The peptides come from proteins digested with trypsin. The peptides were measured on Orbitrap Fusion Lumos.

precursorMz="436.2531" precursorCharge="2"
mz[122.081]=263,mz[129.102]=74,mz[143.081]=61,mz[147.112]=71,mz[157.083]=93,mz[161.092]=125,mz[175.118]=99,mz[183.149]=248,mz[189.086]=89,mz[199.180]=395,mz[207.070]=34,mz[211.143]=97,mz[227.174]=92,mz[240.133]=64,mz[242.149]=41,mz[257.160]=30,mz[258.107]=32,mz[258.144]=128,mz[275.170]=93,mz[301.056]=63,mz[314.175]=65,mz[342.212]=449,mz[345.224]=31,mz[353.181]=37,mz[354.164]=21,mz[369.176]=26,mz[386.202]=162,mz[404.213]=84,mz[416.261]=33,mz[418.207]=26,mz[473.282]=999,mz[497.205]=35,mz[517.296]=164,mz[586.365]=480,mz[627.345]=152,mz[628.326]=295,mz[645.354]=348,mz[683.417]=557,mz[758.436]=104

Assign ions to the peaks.
y1 175.118, y3 345.224, y4 416.261, y5 473.282, y6 586.365, y7 683.417, y7^2 342.212, b2 189.086, a2 161.092, a3 258.144, int. PL-CO 183.149, int. PL 211.143, int. LGA 242.149

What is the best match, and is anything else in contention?
STPLGAVAR
Confidence in the match: 99%
Other contenders: none

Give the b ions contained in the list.
b2.

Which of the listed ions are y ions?
y1, y3, y4, y5, y6 and y7.